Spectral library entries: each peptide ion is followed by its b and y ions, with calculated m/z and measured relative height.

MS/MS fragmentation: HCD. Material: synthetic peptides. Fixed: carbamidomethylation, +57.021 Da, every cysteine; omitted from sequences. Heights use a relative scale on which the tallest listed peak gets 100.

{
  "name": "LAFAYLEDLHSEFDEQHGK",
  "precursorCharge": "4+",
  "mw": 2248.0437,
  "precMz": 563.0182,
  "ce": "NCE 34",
  "mz_values": [147.113,185.128,204.134,332.197,341.193,403.234,469.252,495.220,598.294,607.265,663.807,713.321,721.321,785.842,842.384,860.390,923.916,959.434,989.432,1076.464,1213.523,1326.607,1441.634],
  "intensity_values": [18,68,26,26,41,7,11,12,27,48,20,17,29,56,77,29,44,28,21,100,39,9,15],
  "annotation": ["y1","b2","y2","b3","y3","b4","y4","y8(2+)","y5","y10(2+)","y11(2+)","y6","y12(2+)","y13(2+)","y14(2+)","y7","y15(2+)","y16(2+)","y8","y9","y10","y11","y12"]
}

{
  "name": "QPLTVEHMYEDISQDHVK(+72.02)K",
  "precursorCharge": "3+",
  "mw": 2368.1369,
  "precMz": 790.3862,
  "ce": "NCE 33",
  "mz_values": [147.113,226.119,347.229,446.297,457.241,513.783,583.356,635.817,698.383,717.349,782.869,826.442,851.399,913.474,915.920,1011.965,1015.978,1026.558,1072.520,1141.585,1270.627,1433.691,1564.731],
  "intensity_values": [44,10,87,31,24,18,55,8,35,6,7,27,22,100,16,8,17,26,8,40,34,39,17],
  "annotation": ["y1","b2","y2","y3","y7(2+)","y8(2+)","y4","y10(2+)","y5","y11(2+)","y12(2+)","y6","y13(2+)","y7","y14(2+)","b17(2+)","y16(2+)","y8","y17(2+)","y9","y10","y11","y12"]
}

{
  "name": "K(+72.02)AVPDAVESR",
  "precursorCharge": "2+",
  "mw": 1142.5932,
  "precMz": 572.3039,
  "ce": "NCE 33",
  "mz_values": [175.119,262.151,272.160,371.229,387.193,391.194,436.727,490.262,561.299,676.326,773.379,872.447,943.484],
  "intensity_values": [6,7,39,45,10,2,3,2,21,6,100,21,10],
  "annotation": ["y1","y2","b2","b3","y7(2+)","y3","y8(2+)","y4","y5","y6","y7","y8","y9"]
}

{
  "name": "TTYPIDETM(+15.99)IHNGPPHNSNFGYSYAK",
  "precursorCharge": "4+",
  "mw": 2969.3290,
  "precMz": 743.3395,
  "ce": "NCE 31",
  "mz_values": [147.113,203.103,218.150,366.166,381.213,462.214,468.245,475.224,575.762,576.303,631.309,634.968,644.291,688.330,691.330,692.818,716.824,741.344,745.335,769.855,799.018,826.876,835.398,836.713,842.388,864.048,869.064,895.406,918.403,923.419,949.441,951.948,1025.465,1036.473,1075.989,1140.511,1150.516,1170.521,1181.539,1198.024,1252.053,1254.566,1384.624,1384.628,1412.619,1652.745,1789.804],
  "intensity_values": [100,82,22,11,13,2,22,20,5,12,19,14,21,14,40,19,7,29,8,13,6,29,18,21,27,19,45,11,11,9,7,20,6,13,7,5,9,3,17,16,3,7,20,20,2,2,1],
  "annotation": ["y1","b2","y2","b3","y3","y12(3+)","y4","y8(2+)","y10(2+)","b5","y5","y17(3+)","y11(2+)","y6","b6","y12(2+)","b12(2+)","y13(2+)","b13(2+)","y14(2+)","y21(3+)","y15(2+)","y7","y22(3+)","b15(2+)","b23(3+)","y23(3+)","y16(2+)","b24(3+)","y24(3+)","y8","y17(2+)","y18(2+)","y9","y19(2+)","y20(2+)","y10","b21(2+)","b10","y21(2+)","b22(2+)","y22(2+)","y24(2+)","y12","b25(2+)","y15","y16"]
}